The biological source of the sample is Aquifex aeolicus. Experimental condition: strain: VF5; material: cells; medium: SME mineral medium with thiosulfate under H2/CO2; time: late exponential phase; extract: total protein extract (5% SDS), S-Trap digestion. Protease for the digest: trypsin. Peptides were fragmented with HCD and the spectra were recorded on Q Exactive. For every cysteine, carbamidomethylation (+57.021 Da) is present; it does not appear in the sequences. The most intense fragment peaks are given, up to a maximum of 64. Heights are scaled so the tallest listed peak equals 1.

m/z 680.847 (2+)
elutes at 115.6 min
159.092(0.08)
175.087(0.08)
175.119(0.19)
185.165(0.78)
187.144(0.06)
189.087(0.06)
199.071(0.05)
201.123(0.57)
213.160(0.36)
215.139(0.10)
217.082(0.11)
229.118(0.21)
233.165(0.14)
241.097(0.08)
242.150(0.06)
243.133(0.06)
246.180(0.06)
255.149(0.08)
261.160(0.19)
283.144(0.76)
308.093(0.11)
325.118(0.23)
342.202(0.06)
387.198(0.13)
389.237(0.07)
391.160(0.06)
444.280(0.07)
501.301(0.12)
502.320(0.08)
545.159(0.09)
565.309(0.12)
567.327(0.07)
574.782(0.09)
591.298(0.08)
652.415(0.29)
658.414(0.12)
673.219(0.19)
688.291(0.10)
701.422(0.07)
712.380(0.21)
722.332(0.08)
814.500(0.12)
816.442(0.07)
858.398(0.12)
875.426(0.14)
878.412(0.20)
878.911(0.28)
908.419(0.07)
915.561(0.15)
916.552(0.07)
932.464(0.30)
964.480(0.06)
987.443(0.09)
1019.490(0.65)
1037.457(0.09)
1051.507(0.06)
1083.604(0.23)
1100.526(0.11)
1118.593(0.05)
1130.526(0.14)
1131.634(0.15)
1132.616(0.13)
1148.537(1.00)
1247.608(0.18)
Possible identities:
  IVESGYFNYLR, almost certain, 99%
PTMs: none
Share of listed intensity explained: 36%
Bonds covered: 7 of 10
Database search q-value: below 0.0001
Order not fixed by the main ion series: G5-Y6, N8-L10
Peaks accounted for:
  175.119 y1
  185.165 a2
  213.160 b2
  342.202 b3
  565.309 y4
  712.380 y5
  932.464 y7
  1019.490 y8
  1130.526 y9-H2O
  1148.537 y9
  1247.608 y10
Likely also present: DISETGVGVILEK [z=2] - b2 229.118, y3 389.237, y4 502.320, y6 658.414, y8 814.500